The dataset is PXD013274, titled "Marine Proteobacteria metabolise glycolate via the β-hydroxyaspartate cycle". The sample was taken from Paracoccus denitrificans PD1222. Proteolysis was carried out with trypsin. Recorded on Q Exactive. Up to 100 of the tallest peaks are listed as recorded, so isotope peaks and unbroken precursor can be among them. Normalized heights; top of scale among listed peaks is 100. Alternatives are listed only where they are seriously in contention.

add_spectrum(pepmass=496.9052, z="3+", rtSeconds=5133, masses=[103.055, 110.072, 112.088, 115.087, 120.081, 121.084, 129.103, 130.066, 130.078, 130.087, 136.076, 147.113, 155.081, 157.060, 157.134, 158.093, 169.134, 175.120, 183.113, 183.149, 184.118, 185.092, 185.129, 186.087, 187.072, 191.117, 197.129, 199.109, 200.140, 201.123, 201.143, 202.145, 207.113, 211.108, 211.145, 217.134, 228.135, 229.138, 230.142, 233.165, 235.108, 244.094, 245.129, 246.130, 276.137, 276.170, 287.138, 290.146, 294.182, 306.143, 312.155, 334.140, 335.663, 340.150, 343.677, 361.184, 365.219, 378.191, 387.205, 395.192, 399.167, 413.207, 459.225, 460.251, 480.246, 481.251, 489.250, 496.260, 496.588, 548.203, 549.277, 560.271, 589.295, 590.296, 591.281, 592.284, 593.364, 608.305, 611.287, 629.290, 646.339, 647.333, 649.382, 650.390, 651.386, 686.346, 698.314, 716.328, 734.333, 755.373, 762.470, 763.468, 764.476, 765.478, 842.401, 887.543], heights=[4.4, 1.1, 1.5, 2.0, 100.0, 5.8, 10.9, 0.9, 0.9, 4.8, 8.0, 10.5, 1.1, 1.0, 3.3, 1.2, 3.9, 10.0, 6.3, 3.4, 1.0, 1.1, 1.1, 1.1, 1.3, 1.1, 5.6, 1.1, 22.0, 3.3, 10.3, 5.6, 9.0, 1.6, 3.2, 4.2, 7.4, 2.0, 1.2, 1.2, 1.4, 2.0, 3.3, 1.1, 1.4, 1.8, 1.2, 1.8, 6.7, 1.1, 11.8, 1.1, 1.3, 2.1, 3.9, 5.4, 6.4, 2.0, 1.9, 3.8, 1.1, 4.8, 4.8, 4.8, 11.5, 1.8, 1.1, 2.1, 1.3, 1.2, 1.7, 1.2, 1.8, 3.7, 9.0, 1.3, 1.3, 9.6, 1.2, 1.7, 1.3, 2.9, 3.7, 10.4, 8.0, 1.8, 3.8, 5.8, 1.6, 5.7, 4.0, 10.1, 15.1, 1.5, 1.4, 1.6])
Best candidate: FPVDTSSFQDAFK (confidence 99%)
Elemental formula: C69H97N15O22
Precursor mass error: +0.3 ppm
Share of listed intensity explained: 56%
Bond coverage: 10 of 12
Protein match: Phasin (Pden_0959, A1B0M6)
Identified fragments:
* 120.081 = imm. F
* 121.084 = imm. F iso1
* 129.103 = y1-H2O
* 130.087 = y1-NH3
* 147.113 = y1
* 169.134 = internal-PV-CO
* 183.113 = y3(2+)
* 187.072 = internal-DA
* 197.129 = internal-PV
* 207.113 = internal-SF-CO
* 217.134 = a2
* 235.108 = internal-SF
* 244.094 = internal-QD
* 245.129 = b2
* 246.130 = b2 iso1
* 276.137 = internal-FQ
* 276.170 = y2-H2O
* 294.182 = y2
* 312.155 = internal-PVD
* 334.140 = internal-DAF
* 365.219 = y3
* 378.191 = y6(2+)
* 413.207 = internal-PVDT
* 459.225 = b4
* 480.246 = y4
* 481.251 = y4 iso1
* 560.271 = b5
* 590.296 = y5-H2O
* 591.281 = y5-NH3
* 592.284 = y5-NH3 iso1
* 608.305 = y5
* 629.290 = b6-H2O
* 716.328 = b7-H2O
* 734.333 = b7
* 755.373 = y6
* 842.401 = y7